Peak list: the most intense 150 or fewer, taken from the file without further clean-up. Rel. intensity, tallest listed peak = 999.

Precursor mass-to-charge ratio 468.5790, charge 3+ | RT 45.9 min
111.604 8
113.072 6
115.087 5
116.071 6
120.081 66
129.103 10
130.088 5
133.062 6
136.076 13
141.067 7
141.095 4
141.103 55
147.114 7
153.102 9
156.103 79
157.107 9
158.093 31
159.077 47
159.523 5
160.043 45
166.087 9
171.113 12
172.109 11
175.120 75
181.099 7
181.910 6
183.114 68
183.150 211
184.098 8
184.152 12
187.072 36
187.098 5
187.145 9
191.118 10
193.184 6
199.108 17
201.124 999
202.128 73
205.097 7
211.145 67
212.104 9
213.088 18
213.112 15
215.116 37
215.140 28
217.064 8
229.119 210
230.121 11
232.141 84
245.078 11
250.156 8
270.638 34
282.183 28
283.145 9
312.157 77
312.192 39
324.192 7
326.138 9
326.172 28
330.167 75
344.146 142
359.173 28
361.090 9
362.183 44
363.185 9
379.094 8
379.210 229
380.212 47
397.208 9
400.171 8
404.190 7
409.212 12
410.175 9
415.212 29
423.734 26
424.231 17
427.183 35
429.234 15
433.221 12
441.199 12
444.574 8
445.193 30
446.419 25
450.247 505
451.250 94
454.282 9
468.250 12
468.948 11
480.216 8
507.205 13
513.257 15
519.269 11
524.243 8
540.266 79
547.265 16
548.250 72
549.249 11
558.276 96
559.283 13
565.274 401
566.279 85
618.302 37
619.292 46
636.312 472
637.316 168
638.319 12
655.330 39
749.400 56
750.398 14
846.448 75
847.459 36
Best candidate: DIDITPIAN(+0.98)AFGR
P(correct): 98%
Formula: C62H98N16O21
Calculated monoisotopic mass: 1402.7092 Da
Bond coverage: 10 of 12
Source protein: Cytochrome P450 2C18 (CYP2C18, P33260)
Position in protein: 466-478
Neutral mass: 1402.715 Da
Annotated peaks: {"175.120": "y1", "232.141": "y2", "379.210": "y3", "450.247": "y4", "565.274": "y5", "636.312": "y6", "749.400": "y7", "846.448": "y8", "229.119": "b2", "344.146": "b3", "558.276": "b5", "655.330": "b6", "157.107": "y1-H2O", "158.093": "y1-NH3", "215.116": "y2-NH3", "362.183": "y3-NH3", "433.221": "y4-NH3", "548.250": "y5-NH3", "415.212": "y8-NH3++", "326.138": "b3-H2O", "540.266": "b5-H2O", "201.124": "a2", "159.077": "internal AN(+0.98)-CO", "171.113": "internal TP-CO", "181.099": "internal TP-H2O", "183.150": "internal PI-CO", "187.072": "internal AN(+0.98)", "187.145": "internal IT-CO", "199.108": "internal TP", "205.097": "internal FG", "211.145": "internal PI", "215.140": "internal IT", "282.183": "internal PIA", "312.157": "internal DIT-H2O", "312.192": "internal ITP", "330.167": "internal DIT", "397.208": "internal PIAN(+0.98)", "468.250": "internal PIAN(+0.98)A", "120.081": "imm(F)", "184.152": "internal PI-CO iso1", "202.128": "a2 iso1", "230.121": "b2 iso1", "363.185": "y3-NH3 iso1", "380.212": "y3 iso1", "451.250": "y4 iso1", "549.249": "y5-NH3 iso1", "559.283": "b5 iso1", "566.279": "y5 iso1", "637.316": "y6 iso1", "638.319": "y6 iso2", "750.398": "y7 iso1"}

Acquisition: Sample source (organism): Homo sapiens. Protease: trypsin. MS2 fragmentation method: HCD.